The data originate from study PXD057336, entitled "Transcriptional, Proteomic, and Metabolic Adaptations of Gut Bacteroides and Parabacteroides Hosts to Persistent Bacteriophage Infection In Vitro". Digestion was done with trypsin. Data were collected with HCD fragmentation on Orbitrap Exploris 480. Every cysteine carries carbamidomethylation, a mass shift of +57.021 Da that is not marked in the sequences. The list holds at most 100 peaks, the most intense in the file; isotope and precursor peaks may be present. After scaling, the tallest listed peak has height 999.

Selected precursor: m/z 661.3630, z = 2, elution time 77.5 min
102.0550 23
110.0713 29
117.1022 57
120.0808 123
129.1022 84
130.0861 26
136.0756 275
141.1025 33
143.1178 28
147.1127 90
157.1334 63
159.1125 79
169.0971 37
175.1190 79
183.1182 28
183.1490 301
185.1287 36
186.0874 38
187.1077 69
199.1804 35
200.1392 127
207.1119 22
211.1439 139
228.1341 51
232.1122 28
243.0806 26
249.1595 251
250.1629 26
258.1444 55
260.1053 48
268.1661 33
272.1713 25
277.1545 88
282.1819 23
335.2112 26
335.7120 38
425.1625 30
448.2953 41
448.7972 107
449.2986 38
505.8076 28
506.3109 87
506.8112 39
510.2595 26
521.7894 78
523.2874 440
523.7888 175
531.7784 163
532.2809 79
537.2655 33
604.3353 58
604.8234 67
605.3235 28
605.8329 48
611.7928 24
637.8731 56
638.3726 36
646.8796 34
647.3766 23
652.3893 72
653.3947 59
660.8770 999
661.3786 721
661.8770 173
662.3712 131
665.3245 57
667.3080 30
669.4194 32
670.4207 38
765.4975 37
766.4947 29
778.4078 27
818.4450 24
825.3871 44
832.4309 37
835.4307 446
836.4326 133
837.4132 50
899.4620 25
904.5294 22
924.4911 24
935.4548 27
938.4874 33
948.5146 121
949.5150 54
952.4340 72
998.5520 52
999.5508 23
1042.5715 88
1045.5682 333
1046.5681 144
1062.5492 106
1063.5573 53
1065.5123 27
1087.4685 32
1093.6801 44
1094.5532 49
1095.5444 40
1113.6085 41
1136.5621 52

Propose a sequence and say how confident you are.
IYPIGIQNFEK (prob. 99%)

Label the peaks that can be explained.
y1 +K 147.1127, y4 +NFE 537.2655, y5 +Q 665.3245, y6 +I 778.4078, y7 +G 835.4307, y8 +I 948.5146, y9 +P 1045.5682, y9 2+ 523.2874, y10 2+ +Y 604.8234, b2 +IY 277.1545, y1-H2O 129.1022, y1-NH3 130.0861, y2-H2O 258.1444, a2 249.1595, PI-CO internal 183.1490, PI internal 211.1439, PIG internal 268.1661, imm. E 102.0550, imm. F 120.0808, imm. Y 136.0756, a2 M+1 250.1629, y9 2+ M+1 523.7888, y10 2+ M+1 605.3235, y7 M+1 836.4326, y8 M+1 949.5150, y9 M+1 1046.5681

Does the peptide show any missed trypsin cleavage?
The peptide contains none.

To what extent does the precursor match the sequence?
Calculated m/z: 661.3612; error: +2.8 ppm.